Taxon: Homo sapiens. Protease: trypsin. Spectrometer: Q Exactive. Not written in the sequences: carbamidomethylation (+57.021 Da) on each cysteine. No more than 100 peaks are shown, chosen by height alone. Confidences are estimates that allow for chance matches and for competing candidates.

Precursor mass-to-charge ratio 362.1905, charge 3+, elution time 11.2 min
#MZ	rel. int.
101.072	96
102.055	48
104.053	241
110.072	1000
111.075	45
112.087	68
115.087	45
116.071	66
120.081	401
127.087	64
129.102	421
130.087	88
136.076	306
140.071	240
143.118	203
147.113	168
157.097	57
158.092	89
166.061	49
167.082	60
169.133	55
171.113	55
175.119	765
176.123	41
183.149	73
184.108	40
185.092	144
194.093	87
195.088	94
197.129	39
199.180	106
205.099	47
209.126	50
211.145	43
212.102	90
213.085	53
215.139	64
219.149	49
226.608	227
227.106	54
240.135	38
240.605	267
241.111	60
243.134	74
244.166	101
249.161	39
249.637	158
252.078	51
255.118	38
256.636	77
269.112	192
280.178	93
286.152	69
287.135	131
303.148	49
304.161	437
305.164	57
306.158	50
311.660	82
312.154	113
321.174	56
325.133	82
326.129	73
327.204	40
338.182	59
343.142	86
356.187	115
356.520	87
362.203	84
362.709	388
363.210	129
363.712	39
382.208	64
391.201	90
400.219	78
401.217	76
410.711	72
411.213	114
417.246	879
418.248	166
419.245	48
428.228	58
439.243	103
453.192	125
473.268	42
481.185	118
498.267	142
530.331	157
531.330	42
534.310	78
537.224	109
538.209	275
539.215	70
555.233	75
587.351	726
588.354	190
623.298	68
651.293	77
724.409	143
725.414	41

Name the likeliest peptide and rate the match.
QTMHGILER 0.99

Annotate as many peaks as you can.
175.119 → y1
304.161 → y2
417.246 → y3
209.126 → y3 2+
530.331 → y4
587.351 → y5
724.409 → y6
428.228 → y7 2+
555.233 → b5
391.201 → b7 2+
158.092 → y1-NH3
286.152 → y2-H2O
287.135 → y2-NH3
400.219 → y3-NH3
212.102 → b2-H2O
213.085 → b2-NH3
343.142 → b3-H2O
481.185 → b4-NH3
240.605 → b4-H2O 2+
537.224 → b5-H2O
538.209 → b5-NH3
651.293 → b6-NH3
101.072 → a1
356.187 → precursor-H2O 3+
143.118 → int GI-CO
171.113 → int GI
195.088 → int HG
215.139 → int LE-CO
243.134 → int LE
326.129 → int MHG
102.055 → imm E
104.053 → imm M
110.072 → imm H
112.087 → imm R-NH3
111.075 → imm H M+1
176.123 → y1 M+1
305.164 → y2 M+1
356.520 → precursor-H2O 3+ M+1
418.248 → y3 M+1
531.330 → y4 M+1
539.215 → b5-NH3 M+1
588.354 → y5 M+1
725.414 → y6 M+1

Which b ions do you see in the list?
b5 and b7.

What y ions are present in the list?
y1, y2, y3, y4, y5, y6 and y7.

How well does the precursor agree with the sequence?
Calculated m/z: 362.1904; error: +0.1 ppm.